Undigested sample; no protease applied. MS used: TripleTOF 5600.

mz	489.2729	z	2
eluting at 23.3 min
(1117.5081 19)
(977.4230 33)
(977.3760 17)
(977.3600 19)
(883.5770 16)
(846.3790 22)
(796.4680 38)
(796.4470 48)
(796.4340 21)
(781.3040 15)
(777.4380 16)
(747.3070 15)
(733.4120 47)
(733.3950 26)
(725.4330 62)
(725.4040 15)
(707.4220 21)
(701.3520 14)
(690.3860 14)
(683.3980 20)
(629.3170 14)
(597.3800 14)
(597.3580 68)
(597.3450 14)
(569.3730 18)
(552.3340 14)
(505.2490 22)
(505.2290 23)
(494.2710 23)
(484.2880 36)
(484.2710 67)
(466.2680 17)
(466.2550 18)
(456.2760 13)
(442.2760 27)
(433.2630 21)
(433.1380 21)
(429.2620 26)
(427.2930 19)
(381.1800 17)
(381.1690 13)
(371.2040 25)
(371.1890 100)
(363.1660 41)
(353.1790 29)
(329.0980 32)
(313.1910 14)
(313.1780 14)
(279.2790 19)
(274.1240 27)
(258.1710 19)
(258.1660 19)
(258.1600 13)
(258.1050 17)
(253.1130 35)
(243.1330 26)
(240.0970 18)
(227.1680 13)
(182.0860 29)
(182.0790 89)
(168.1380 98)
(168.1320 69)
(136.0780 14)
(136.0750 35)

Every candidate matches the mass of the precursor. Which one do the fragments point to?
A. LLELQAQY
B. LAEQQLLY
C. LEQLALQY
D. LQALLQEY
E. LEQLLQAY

LEQLLQAY (E).

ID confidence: 99%
Ions assigned: 371.1890 b3, 182.0790 y1, 597.3580 b5, 484.2710 b4, 725.4330 b6, 796.4470 b7, 363.1660 y3-H2O, 136.0750 imm(Y), 253.1130 y2, 353.1790 b3-H2O, 243.1330 b2, 494.2710 y4, 707.4220 b6-H2O, 466.2680 b4-H2O, 381.1800 y3, 456.2760 a4